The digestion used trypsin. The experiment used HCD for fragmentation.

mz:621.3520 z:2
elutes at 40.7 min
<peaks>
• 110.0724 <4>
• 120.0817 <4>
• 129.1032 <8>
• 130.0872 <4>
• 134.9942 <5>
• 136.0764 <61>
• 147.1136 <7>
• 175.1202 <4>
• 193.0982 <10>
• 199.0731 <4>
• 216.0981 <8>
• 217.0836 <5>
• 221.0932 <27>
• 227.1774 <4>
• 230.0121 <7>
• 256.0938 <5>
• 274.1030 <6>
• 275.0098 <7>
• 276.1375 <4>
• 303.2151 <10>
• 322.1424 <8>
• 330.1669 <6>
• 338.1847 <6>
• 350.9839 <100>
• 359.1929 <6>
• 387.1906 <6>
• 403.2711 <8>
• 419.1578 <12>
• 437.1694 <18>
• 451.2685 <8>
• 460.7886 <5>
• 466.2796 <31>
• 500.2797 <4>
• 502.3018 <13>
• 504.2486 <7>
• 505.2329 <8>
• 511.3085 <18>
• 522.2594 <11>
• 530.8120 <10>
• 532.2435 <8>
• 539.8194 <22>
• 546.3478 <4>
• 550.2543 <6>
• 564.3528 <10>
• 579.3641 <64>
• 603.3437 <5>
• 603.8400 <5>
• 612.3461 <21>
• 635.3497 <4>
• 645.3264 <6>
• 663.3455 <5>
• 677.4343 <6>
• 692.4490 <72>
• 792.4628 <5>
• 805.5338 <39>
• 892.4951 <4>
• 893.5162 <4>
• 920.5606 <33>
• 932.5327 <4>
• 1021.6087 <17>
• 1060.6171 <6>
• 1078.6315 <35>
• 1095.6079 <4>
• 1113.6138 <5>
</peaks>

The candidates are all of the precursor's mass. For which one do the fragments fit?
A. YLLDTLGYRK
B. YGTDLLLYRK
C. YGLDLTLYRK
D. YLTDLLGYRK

YGTDLLLYRK, labeled B. Matched b and y ions stand at 5 for A, 17 for B, 10 for C and 5 for D.

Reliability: almost certain, 99%
Annotated peaks: 129.1032 y1-H2O | 130.0872 y1-NH3 | 136.0764 immonium Y | 147.1136 y1 | 193.0982 a2 | 199.0731 internal TD-H2O | 217.0836 internal TD | 221.0932 b2 | 227.1774 internal LL | 256.0938 internal GTD-H2O | 274.1030 internal GTD | 303.2151 y2 | 322.1424 b3 | 330.1669 internal TDL | 387.1906 internal GTDL | 403.2711 y6^2 | 419.1578 b4-H2O | 437.1694 b4 | 460.7886 y7^2 | 466.2796 y3 | 502.3018 y8-H2O^2 | 511.3085 y8^2 | 522.2594 a5 | 530.8120 y9-H2O^2 | 532.2435 b5-H2O | 539.8194 y9^2 | 550.2543 b5 | 579.3641 y4 | 612.3461 parent-H2O^2 | 645.3264 b6-H2O | 692.4490 y5 | 805.5338 y6 | 920.5606 y7 | 1021.6087 y8 | 1060.6171 y9-H2O | 1078.6315 y9